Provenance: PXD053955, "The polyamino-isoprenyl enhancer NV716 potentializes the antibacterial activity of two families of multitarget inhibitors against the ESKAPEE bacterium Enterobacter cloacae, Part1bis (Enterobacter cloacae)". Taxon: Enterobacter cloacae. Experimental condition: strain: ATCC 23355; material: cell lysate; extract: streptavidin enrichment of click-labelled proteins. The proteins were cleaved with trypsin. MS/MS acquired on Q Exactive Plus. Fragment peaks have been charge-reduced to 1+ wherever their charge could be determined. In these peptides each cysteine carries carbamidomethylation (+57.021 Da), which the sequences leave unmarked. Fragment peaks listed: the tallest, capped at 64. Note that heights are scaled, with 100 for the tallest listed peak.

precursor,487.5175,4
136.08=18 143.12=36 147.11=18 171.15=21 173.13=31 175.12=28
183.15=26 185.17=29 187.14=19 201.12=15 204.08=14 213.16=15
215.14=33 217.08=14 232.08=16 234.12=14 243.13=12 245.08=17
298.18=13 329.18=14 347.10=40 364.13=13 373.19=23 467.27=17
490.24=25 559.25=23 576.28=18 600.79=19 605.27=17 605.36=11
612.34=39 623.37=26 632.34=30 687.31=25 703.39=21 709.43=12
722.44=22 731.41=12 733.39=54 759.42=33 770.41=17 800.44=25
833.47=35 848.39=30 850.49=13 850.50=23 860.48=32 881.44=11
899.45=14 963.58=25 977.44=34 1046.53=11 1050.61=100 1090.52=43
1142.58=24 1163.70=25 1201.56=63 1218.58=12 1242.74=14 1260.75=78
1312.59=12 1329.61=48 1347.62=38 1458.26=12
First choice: VLCADQPLSIQVHPNKK
Certainty: firm
Also possible: nothing close
Explained intensity: 33%
Backbone bonds with an ion: 11 of 16
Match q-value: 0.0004
Assigned peaks: 147.11 is y1+; 185.17 is a2+; 213.16 is b2+; 298.18 is internal PLS; 329.18 is internal SIQ; 347.10 is internal CAD; 373.19 is b3+; 559.25 is b5+; 623.37 is y5+; 687.31 is b6+; 722.44 is y6+; 833.47 is y7-NH3+; 850.49 is y7+; 963.58 is y8+; 1050.61 is y9+; 1163.70 is y10+; 1242.74 is y11-H2O+; 1260.75 is y11+